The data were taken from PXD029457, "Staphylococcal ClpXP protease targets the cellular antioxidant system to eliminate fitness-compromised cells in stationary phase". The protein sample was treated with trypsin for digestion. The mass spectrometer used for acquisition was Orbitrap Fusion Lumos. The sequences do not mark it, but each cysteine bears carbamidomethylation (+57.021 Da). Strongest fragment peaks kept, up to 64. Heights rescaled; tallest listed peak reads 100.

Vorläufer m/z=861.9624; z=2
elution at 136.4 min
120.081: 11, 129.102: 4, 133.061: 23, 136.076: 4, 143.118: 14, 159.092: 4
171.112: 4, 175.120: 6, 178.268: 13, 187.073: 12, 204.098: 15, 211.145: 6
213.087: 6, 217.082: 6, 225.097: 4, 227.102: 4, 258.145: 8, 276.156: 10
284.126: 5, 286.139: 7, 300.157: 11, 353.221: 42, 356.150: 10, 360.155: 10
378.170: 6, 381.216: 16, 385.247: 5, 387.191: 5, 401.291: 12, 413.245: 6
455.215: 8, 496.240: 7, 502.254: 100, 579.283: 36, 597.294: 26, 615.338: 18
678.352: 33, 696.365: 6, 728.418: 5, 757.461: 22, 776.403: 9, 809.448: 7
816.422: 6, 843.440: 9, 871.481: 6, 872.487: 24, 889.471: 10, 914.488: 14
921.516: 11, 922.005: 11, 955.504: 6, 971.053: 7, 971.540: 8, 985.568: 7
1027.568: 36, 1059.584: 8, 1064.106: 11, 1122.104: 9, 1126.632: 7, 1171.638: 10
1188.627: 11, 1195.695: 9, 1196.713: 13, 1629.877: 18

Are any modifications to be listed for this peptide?
Yes, specifically cyclisation to pyroglutamate on the N-terminus.

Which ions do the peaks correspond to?
276.156: y2 +EK
502.254: y4 +PE
615.338: y5 +L
728.418: y6 +I
843.440: y7 +D
914.488: y8 +A
1027.568: y9 +I
1126.632: y10 +V
381.216: b4
496.240: b5 +D
597.294: b6 +T
696.365: b7 +V
809.448: b8 +I
129.102: y1-18
258.145: y2-18
387.191: y3-18
579.283: b6-18
678.352: b7-18
353.221: a4
143.118: int. GI-28
171.112: int. GI
187.073: int. AD
211.145: int. LP
217.082: int. DT
227.102: int. PE
286.139: int. GID
300.157: int. IAD
385.247: int. TVIA
413.245: int. IADI

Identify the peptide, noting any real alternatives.
(-17.03)-QVGIDTVIADILPEEK
Est. probability: 0.99
Other candidates: none

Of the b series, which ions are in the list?
b4, b5, b6, b7 and b8.